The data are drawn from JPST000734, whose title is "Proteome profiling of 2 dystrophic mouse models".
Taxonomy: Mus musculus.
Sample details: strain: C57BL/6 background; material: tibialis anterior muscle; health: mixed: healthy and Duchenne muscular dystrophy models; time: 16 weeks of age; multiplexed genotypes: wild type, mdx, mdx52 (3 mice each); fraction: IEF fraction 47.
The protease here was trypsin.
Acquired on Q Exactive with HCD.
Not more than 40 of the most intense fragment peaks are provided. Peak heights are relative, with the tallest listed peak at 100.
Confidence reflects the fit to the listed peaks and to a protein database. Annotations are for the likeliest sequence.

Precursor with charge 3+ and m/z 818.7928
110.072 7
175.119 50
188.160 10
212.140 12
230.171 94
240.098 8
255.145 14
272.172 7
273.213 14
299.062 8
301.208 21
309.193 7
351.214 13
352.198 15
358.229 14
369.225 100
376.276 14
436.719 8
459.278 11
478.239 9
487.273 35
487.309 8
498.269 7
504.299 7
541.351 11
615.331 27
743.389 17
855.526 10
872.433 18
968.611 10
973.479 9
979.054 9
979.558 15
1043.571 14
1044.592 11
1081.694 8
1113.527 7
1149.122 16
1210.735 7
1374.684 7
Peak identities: y1 +R = 175.12; y2 +P = 272.17; y3 +P = 369.23; y4 +E = 498.27; y5 +K[TMT6plex] = 855.53; y6 +L = 968.61; y7 +L = 1081.69; y7 2+ = 541.35; y8 +E = 1210.74; b1 +[TMT6plex]-A = 301.21; b2 +G = 358.23; b3 +E = 487.27; b4 +Q = 615.33; b5 +Q = 743.39; b6 +E = 872.43; b7 +T = 973.48; b14 2+ = 979.05; b15 2+ +E = 1043.57; y2-NH3 = 255.15; y3-H2O = 351.21; y3-NH3 = 352.20; a1 = 273.21; a3 = 459.28; int(K[TMT6plex]E) = 487.31; intact tag = 230.17; b14 2+ 13C = 979.56
First choice: [TMT6plex]-AGEQQETASLELLK[TMT6plex]EPPR
Probability: 99%
Elemental formula: C101[13C]8H182N26[15N]2O35
Calculated mass: 2453.3531 Da
Precursor error: +1.4 ppm
Explained intensity: 81%
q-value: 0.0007
Species: Mus musculus
Order not shown by the fragments: A8-L10